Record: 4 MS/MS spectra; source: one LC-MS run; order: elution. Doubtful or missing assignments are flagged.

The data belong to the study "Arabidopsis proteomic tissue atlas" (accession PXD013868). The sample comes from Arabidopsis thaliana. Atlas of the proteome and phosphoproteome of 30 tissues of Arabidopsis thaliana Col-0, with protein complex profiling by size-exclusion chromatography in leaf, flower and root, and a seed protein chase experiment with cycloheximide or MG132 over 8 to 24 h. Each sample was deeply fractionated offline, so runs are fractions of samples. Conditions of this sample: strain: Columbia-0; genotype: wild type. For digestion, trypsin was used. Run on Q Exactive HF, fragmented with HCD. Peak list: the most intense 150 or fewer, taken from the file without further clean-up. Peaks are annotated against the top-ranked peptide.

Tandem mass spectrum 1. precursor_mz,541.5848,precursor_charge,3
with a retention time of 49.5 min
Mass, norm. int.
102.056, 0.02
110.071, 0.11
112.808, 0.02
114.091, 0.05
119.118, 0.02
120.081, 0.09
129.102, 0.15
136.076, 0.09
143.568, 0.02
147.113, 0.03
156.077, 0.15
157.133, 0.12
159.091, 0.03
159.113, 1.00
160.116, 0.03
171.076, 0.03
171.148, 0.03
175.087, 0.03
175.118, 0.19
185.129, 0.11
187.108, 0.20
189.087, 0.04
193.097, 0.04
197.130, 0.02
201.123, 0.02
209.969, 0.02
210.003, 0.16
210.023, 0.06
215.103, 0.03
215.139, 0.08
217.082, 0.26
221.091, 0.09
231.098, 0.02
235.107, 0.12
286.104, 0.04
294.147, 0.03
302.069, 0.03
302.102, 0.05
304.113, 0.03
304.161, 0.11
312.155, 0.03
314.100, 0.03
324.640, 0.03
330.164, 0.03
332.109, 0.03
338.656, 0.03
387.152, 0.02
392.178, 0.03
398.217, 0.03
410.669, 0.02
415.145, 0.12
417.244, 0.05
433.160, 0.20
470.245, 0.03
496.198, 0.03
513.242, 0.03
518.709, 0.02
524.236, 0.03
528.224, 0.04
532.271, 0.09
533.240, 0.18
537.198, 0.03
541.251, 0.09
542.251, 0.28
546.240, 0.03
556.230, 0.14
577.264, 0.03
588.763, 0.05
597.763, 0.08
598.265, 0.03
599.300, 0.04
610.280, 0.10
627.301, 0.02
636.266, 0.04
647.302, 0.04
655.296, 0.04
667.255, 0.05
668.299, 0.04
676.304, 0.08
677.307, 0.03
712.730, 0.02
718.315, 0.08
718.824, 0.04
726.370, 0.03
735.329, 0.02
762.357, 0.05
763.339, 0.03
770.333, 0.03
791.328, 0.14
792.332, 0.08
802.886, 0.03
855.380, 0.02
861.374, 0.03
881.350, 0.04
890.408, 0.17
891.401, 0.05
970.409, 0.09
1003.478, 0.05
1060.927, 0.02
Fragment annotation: {"156.077": "y1 +H", "398.217": "y3 +NK", "513.242": "y4 +D", "676.304": "y5 +Y", "338.656": "y5^2", "791.328": "y6 +D", "890.408": "y7 +V", "1003.478": "y8 +I", "610.280": "y10^2 +SE", "718.315": "y12^2 +TD", "187.108": "b2 +SV", "159.113": "a2", "541.251": "parent^3", "286.104": "int. TDS-H2O", "304.113": "int. TDS", "312.155": "int. SEI-H2O", "314.100": "int. DSE-H2O", "330.164": "int. SEI", "332.109": "int. DSE", "433.160": "int. TDSE", "102.056": "immonium E", "110.071": "immonium H", "136.076": "immonium Y", "160.116": "a2+i", "677.307": "y5+i", "792.332": "y6+i"}
Best match: SVTDSEIVDYDNKH at M+1 (99%)

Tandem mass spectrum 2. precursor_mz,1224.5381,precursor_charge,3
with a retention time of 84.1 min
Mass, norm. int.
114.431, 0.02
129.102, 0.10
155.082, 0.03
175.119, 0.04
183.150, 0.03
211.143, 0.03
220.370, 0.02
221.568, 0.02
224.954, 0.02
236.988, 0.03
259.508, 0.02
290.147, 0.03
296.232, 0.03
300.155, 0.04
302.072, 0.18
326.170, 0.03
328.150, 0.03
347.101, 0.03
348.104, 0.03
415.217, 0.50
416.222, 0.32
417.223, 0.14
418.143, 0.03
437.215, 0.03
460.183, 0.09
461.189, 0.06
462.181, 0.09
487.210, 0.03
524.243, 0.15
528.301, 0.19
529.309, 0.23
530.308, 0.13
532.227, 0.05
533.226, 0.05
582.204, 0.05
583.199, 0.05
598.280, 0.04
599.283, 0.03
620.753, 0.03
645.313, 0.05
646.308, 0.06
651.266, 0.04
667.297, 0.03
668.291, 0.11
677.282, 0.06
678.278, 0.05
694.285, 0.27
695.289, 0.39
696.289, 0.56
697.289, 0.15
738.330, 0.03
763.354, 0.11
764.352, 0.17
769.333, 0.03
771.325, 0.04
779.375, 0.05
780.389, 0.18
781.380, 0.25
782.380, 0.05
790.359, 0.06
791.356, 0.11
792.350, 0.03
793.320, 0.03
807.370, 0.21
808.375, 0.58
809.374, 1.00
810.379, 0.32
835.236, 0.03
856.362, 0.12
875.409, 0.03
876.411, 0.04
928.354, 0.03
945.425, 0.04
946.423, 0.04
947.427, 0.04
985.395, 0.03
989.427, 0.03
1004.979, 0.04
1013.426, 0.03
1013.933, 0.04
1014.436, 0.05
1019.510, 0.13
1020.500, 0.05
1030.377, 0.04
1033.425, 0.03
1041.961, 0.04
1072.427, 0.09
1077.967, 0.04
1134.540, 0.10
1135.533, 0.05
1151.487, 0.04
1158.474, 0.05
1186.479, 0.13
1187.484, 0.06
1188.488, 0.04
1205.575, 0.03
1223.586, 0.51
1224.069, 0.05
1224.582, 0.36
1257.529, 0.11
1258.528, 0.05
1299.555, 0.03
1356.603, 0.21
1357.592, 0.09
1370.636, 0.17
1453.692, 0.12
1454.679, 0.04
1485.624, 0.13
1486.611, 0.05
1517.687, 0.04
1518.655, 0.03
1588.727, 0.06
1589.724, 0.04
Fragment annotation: {"175.119": "y1 +R", "290.147": "y2 +D", "437.215": "y3 +F", "524.243": "y4 +S", "328.150": "y5^2 +M", "769.333": "y6 +N", "856.362": "y7 +S", "985.395": "y8 +E", "1072.427": "y9 +S", "1186.479": "y10 +N", "1299.555": "y11 +L", "1356.603": "y12 +G", "1485.624": "y13 +E", "1077.967": "y20^2", "1151.487": "y21^2 +F", "771.325": "b8", "1158.474": "b12", "1257.529": "b13 +V", "1370.636": "b14 +I", "1517.687": "b15 +F", "1588.727": "b16 +A", "1033.425": "y19-H2O^2", "620.753": "b13-NH3^2", "1187.484": "y10+i", "1188.488": "y10+2i", "1258.528": "b13+i", "1589.724": "b16+i"}
Best match: SNKPDGGDSGDQVIFAGPETN(+0.98)VEGLNSESNMSFDR (75%); else SNKPDGGDSGDQVIFAGPETNVEGLNSESNMSFDR at M+1 (10%)
The 1 Da shift has two readings: isotope or deamidation.

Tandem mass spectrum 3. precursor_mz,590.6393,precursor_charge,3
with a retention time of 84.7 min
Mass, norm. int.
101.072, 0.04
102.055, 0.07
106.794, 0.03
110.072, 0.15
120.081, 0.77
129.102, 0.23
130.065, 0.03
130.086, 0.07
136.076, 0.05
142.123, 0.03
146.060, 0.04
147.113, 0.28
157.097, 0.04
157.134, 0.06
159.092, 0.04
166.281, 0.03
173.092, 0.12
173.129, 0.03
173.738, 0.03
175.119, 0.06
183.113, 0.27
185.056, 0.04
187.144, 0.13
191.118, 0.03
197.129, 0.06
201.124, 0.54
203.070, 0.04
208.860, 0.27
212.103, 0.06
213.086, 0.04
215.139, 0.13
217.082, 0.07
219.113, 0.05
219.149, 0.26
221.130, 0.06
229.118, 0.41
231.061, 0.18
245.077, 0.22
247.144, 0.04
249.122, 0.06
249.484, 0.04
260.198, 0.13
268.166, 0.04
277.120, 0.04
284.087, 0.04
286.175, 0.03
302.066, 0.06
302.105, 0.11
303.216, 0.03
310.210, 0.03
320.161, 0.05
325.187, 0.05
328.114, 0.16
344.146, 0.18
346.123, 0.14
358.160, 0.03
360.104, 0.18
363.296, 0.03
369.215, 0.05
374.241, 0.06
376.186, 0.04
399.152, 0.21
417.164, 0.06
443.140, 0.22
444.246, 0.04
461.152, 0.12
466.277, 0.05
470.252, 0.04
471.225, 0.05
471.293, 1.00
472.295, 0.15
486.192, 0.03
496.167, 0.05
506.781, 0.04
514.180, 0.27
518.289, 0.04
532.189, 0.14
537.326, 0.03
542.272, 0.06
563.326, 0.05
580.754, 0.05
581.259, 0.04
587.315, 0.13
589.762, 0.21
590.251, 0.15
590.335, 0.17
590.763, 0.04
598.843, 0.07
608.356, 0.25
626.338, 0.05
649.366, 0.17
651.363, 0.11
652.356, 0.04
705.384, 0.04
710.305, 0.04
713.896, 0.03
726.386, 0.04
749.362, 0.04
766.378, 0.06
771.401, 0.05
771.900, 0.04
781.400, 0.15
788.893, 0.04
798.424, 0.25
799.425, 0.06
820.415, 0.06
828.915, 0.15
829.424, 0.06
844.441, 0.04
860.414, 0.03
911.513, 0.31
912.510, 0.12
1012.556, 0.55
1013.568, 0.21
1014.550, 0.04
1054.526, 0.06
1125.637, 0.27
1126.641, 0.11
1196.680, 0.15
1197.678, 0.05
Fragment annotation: {"147.113": "y1 +K", "260.198": "y2 +L", "374.241": "y3 +N", "471.293": "y4 +P", "608.356": "y5 +H", "798.424": "y6 +W(+3.99)", "911.513": "y7 +L", "1012.556": "y8 +T", "506.781": "y8^2", "1125.637": "y9 +L", "563.326": "y9^2", "1196.680": "y10 +A", "598.843": "y10^2", "649.366": "y11^2 +T", "713.896": "y12^2 +E", "771.401": "y13^2 +D", "828.915": "y14^2 +D", "229.118": "b2 +ID", "344.146": "b3 +D", "129.102": "y1-H2O", "130.086": "y1-NH3", "781.400": "y6-NH3", "705.384": "y12-NH3^2", "820.415": "y14-NH3^2", "201.124": "a2", "173.092": "int. TA", "187.144": "int. LT-CO", "197.129": "int. LT-H2O", "212.103": "int. PN", "215.139": "int. LT", "217.082": "int. DE-CO", "231.061": "int. DD", "245.077": "int. DE", "268.166": "int. TAL-H2O", "286.175": "int. TAL", "325.187": "int. PNL", "328.114": "int. DET-H2O", "346.123": "int. DET", "360.104": "int. DDE", "417.164": "int. DETA", "461.152": "int. DDET", "542.272": "int. TLW(+3.99)H", "102.055": "immonium E", "110.072": "immonium H", "159.092": "immonium W", "472.295": "y4+i", "771.900": "y13^2+i", "799.425": "y6+i", "912.510": "y7+i", "1013.568": "y8+i", "1126.641": "y9+i", "1197.678": "y10+i"}
Best match: IDDETALTLW(+3.99)HPNLK (90%)

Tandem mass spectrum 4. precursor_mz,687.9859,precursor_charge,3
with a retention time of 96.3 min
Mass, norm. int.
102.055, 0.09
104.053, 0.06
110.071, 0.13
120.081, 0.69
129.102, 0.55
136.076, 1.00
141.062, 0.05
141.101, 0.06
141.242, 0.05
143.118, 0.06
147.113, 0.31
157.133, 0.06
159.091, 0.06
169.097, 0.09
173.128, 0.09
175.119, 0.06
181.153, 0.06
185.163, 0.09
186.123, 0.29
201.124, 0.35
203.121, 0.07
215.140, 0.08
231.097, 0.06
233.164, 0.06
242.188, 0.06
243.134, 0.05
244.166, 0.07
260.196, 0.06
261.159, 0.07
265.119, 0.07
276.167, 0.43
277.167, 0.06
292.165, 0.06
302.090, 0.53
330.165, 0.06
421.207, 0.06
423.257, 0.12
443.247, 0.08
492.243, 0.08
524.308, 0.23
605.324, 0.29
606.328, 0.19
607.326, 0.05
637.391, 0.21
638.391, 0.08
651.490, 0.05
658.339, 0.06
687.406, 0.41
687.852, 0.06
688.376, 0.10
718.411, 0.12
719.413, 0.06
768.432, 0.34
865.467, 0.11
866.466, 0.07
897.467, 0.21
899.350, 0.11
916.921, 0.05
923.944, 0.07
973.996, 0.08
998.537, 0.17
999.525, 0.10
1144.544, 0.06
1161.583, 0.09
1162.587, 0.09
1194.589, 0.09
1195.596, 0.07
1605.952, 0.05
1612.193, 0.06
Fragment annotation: {"147.113": "y1 +K", "260.196": "y2 +I", "423.257": "y3 +Y", "524.308": "y4 +T", "637.391": "y5 +L", "768.432": "y6 +M", "897.467": "y7 +E", "1161.583": "y9 +YT", "292.165": "b2 +YK", "421.207": "b3 +E", "129.102": "y1-H2O", "242.188": "y2-H2O", "102.055": "immonium E", "104.053": "immonium M", "136.076": "immonium Y", "638.391": "y5+i", "1162.587": "y9+i"}
Best match: YKEMM(+15.99)EAYTEMLTYIK at M+2 (55%); else YKEM(+15.99)MEAYTEMLTYIK at M+2 (45%)
These differ only in where the modification sits.